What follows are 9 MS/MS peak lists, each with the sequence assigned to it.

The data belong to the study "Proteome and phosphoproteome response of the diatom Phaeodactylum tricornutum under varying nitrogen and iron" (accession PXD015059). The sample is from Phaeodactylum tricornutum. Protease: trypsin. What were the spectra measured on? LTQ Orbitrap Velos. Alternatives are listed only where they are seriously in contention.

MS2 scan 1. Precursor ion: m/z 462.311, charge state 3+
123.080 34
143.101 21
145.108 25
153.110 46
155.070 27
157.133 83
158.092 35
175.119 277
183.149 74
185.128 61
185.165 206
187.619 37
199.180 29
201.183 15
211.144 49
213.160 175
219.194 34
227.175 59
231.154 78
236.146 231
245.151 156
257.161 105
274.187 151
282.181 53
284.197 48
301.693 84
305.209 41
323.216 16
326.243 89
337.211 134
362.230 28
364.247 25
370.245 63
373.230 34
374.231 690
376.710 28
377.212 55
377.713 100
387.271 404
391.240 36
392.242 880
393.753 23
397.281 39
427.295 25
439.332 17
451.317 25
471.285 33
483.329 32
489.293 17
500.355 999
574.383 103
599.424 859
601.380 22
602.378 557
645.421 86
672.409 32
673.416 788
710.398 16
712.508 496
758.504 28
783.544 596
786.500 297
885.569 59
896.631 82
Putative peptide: [+304.2054]-SPLALVLLVR
Certainty: 99%
Lower-ranked matches: none close
Modifications: an iTRAQ 8-plex tag on the N-terminus
Cleavages seen: 9 of 9
Source protein: Gamma-coat protein (PTTT1_LOCUS44945, A0A8J9T4H5)
Annotated peaks: int(LA-28) 157.133, y1-17 158.092, y1 175.119, int(PL-28) 183.149, int(LA) 185.128, int(LV-28) 185.165, int(LL-28) 199.180, int(PL) 211.144, int(LV) 213.160, int(LL) 227.175, y2-17 257.161, y2 274.187, int(PLA) 282.181, int(ALV) 284.197, int(LVL) 326.243, a1 364.247, y3-17 370.245, y3 387.271, b1 392.242, int(LALV) 397.281, b2-18 471.285, y4-17 483.329, b2 489.293, y4 500.355, a3 574.383, y5 599.424, b3 602.378, a4 645.421, b4 673.416, y6 712.508, a5 758.504, y7 783.544, b5 786.500, b6 885.569, y8 896.631

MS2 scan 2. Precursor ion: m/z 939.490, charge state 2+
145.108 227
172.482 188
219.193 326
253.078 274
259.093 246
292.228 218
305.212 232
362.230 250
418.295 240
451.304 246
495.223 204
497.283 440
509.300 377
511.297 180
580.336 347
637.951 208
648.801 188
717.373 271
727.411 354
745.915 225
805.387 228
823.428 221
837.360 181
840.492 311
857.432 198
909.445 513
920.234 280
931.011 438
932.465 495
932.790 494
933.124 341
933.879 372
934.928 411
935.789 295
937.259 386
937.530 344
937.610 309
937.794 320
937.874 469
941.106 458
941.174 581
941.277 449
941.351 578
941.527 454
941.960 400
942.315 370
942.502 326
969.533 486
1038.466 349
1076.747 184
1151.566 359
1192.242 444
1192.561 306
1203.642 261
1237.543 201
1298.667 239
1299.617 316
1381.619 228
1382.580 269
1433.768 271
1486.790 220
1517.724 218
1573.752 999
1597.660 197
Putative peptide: [+304.2054]-GFAFIEYATAEQAR
Certainty: 99%
Lower-ranked matches: none close
Modifications: an iTRAQ 8-plex tag on the N-terminus
Cleavages seen: 7 of 13
Source protein: RRM domain-containing protein (PTTT1_LOCUS10935, A0A8J9X2J0)
Annotated peaks: intact tag 305.212, b1 362.230, b2 509.300, b3 580.336, b4 727.411, b5 840.492, y8 909.445, b6 969.533, y9 1038.466, y10 1151.566, b8 1203.642

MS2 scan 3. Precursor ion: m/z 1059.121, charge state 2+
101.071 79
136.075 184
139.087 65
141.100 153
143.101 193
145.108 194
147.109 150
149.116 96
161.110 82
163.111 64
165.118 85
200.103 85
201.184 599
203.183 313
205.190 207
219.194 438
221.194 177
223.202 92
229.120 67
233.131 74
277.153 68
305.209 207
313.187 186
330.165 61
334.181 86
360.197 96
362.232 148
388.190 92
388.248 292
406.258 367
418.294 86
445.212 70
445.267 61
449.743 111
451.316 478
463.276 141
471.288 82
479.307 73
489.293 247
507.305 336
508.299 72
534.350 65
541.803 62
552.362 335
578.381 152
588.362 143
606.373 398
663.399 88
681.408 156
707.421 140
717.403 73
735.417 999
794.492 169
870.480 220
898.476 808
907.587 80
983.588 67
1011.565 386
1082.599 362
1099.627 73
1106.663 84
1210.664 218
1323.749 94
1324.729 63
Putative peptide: [+304.2054]-TTVEYLAQLLETK[+304.2054]
Certainty: 99%
Lower-ranked matches: none close
Modifications: an iTRAQ 8-plex tag on the N-terminus and an iTRAQ 8-plex tag on K13
Cleavages seen: 12 of 12
Source protein: Acetyl-coa carboxylase (ACC1, B7G7S4)
Annotated peaks: Imm-Q 101.071, Imm-Y 136.075, int(AQ) 200.103, int(YL) 277.153, intact tag 305.209, int(LAQ) 313.187, int(TVE) 330.165, b1 406.258, y1 451.316, a2 479.307, b2-18 489.293, b2 507.305, y2-18 534.350, y2 552.362, a3 578.381, b3-18 588.362, b3 606.373, y3-18 663.399, y3 681.408, a4 707.421, b4-18 717.403, b4 735.417, y4 794.492, a5 870.480, b5 898.476, y5 907.587, b6 1011.565, b7 1082.599, y7 1106.663, b8 1210.664, b9 1323.749

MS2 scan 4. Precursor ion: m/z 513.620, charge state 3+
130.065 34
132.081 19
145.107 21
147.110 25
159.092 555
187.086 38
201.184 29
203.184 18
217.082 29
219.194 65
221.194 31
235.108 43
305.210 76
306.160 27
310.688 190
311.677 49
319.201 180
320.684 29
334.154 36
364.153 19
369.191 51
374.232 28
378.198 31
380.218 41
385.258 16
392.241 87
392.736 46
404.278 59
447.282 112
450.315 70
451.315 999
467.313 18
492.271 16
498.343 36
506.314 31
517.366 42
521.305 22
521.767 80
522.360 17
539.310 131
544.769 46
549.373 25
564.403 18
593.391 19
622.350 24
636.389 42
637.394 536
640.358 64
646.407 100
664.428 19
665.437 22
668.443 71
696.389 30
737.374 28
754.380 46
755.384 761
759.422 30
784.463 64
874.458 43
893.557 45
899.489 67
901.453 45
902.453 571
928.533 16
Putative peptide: [+304.2054]-SFTDFWK[+304.2054]
Certainty: 99%
Lower-ranked matches: none close
Modifications: an iTRAQ 8-plex tag on the N-terminus and an iTRAQ 8-plex tag on K7
Cleavages seen: 6 of 6
Source protein: Phosphoribosylformylglycinamidine cyclo-ligase (PHATRDRAFT_47067, B7G2B9)
Annotated peaks: Imm-W 159.092, int(TD) 217.082, intact tag 305.210, int(FW-28) 306.160, y2-17^2 310.688, y2^2 319.201, int(FW) 334.154, b1 392.241, y3^2 392.736, y1 451.315, b2-18 521.305, b2 539.310, b3-18 622.350, y2 637.394, b3 640.358, b4-18 737.374, b4 755.384, y3 784.463, a5 874.458, y4 899.489, b5 902.453

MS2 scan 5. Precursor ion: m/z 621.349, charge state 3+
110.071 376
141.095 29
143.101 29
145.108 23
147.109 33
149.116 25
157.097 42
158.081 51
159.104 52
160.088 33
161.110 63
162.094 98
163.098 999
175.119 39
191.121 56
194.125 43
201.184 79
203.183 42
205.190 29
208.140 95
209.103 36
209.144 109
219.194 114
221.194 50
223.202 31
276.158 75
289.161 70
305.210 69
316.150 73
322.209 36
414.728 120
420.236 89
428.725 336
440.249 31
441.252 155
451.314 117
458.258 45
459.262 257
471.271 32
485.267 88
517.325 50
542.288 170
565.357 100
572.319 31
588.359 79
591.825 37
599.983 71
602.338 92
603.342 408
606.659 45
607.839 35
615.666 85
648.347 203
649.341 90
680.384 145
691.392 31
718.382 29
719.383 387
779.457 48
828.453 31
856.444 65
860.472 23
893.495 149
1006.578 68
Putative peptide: [+304.2054]-DIDAHLNVDNK[+304.2054]
Certainty: 99%
Lower-ranked matches: none close
Modifications: an iTRAQ 8-plex tag on the N-terminus and an iTRAQ 8-plex tag on K11
Cleavages seen: 9 of 10
Source protein: Protein HID1 (PTTT1_LOCUS30260, A0A8J9SBW7)
Annotated peaks: Imm-H 110.071, intact tag 305.210, b1 420.236, b5^2 428.725, y1 451.314, b6^2 485.267, b7^2 542.288, y2 565.357, y7^2 572.319, b8^2 591.825, y8^2 607.839, precursor-17^3 615.666, b3 648.347, b9^2 649.341, y3 680.384, a4 691.392, b4 719.383, y4 779.457, a5 828.453, b5 856.444, y5 893.495, y6 1006.578

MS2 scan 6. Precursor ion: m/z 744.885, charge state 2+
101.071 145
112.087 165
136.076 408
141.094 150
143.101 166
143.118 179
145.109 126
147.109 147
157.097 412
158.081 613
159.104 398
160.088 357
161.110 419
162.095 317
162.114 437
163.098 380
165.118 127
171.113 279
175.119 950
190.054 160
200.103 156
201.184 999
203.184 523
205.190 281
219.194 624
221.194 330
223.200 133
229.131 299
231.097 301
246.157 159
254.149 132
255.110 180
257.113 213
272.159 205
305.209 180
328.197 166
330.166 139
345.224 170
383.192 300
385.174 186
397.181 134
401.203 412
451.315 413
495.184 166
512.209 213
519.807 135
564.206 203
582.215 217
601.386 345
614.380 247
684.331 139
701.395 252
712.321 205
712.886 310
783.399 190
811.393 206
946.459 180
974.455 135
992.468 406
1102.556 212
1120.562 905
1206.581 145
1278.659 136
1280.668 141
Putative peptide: [+42.0106]-M[+15.9949]DRDSLVYK[+304.2054]
Certainty: 90%
Lower-ranked matches: none close
Modifications: acetylation on the N-terminus, oxidation on M1 and an iTRAQ 8-plex tag on K9
Cleavages seen: 3 of 8
Source protein: 14-3-3 domain-containing protein (PTTT1_LOCUS22223, A0A8J9X2B9)
Annotated peaks: Imm-R-17 112.087, Imm-Y 136.076, b1 190.054, b3-64 397.181, y1 451.315, b4-64 512.209, y2 614.380, b6-64 712.321, precursor-64^2 712.886, b7-64 811.393, b8-64 974.455

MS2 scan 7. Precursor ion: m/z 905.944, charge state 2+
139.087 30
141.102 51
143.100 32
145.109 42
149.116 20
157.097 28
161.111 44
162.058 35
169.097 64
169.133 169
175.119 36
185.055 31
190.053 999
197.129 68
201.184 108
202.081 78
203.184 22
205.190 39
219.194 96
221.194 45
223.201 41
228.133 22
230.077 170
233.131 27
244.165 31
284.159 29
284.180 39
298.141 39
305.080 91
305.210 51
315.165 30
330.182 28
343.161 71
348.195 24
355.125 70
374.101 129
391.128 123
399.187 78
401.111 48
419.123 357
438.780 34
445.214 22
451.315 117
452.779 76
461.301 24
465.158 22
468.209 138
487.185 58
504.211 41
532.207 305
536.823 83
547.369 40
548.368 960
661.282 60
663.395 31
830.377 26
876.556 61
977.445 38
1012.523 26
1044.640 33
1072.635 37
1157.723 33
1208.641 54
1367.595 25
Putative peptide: [+42.0106]-M[+15.9949]DNLAPVSDFDPK[+304.2054]
Certainty: 99%
Lower-ranked matches: none close
Modifications: acetylation on the N-terminus, oxidation on M1 and an iTRAQ 8-plex tag on K13
Cleavages seen: 9 of 12
Source protein: Programmed cell death protein 5 (PTTT1_LOCUS44234, A0A8J9SGR0)
Annotated peaks: int(AP-28) 141.102, a1 162.058, int(AP) 169.097, int(PV-28) 169.133, b1 190.053, int(PV) 197.129, int(DN-28) 202.081, int(NL) 228.133, int(DN) 230.077, int(PVS) 284.159, b2 305.080, intact tag 305.210, int(DNL) 343.161, b3-64 355.125, a3 391.128, int(PVSD) 399.187, b3-18 401.111, b3 419.123, y1 451.315, int(SDFD) 465.158, b4-64 468.209, a4 504.211, b4 532.207, y2 548.368, int(PVSDFD) 661.282, y3 663.395, y6 1012.523, y8 1208.641

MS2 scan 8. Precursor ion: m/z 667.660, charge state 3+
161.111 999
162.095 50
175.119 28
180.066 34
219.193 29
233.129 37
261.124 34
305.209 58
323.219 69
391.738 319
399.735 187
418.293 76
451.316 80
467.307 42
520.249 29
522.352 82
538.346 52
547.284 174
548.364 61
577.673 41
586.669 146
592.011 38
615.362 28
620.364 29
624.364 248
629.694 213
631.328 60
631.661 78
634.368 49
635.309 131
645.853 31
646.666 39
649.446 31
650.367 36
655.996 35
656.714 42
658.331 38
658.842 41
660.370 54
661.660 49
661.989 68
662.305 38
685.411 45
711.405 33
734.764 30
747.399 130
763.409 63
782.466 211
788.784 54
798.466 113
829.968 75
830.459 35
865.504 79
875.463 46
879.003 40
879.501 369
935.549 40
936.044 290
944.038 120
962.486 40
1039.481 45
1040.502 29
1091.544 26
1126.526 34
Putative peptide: [+304.2054]-LSEEM[+15.9949]ESQSIGDSLR
Certainty: 90%
Lower-ranked matches: none close
Modifications: an iTRAQ 8-plex tag on the N-terminus and oxidation on M5
Cleavages seen: 10 of 14
Source protein: SAP domain-containing protein (PHATRDRAFT_48676, B7G829)
Annotated peaks: y1 175.119, b1 418.293, y5 547.284, b3 634.368, y6 660.370, precursor-18^3 661.660, precursor-17^3 661.989, y7 747.399, b4 763.409, y8 875.463, y9 962.486, b6 1039.481, y10 1091.544, b7 1126.526

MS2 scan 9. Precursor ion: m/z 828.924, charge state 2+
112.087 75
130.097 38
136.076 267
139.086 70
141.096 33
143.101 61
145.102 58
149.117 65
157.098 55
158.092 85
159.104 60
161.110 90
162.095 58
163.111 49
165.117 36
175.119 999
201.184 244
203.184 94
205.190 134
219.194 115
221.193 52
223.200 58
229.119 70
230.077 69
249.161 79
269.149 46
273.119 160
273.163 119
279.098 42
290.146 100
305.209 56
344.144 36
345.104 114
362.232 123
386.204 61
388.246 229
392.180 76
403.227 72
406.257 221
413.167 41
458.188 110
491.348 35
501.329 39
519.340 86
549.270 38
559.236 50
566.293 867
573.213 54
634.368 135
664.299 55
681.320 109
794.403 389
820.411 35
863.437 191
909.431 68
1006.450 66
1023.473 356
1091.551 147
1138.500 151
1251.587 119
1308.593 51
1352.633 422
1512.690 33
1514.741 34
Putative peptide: [+304.2054]-TIDNDIDYIDR
Certainty: 99%
Lower-ranked matches: none close
Modifications: an iTRAQ 8-plex tag on the N-terminus
Cleavages seen: 10 of 10
Annotated peaks: Imm-R-17 112.087, Imm-Y 136.076, y1-17 158.092, y1 175.119, int(ID) 229.119, int(DN) 230.077, y2-17 273.119, int(DY) 279.098, y2 290.146, int(DID) 344.144, int(DND) 345.104, y3-17 386.204, int(IDY) 392.180, y3 403.227, b1 406.257, int(IDND) 458.188, a2 491.348, b2-18 501.329, b2 519.340, y4-17 549.270, y4 566.293, b3 634.368, y5-17 664.299, y5 681.320, y6 794.403, precursor-17^2 820.411, b5 863.437, y7 909.431, y8-17 1006.450, y8 1023.473, b7 1091.551, y9 1138.500, y10 1251.587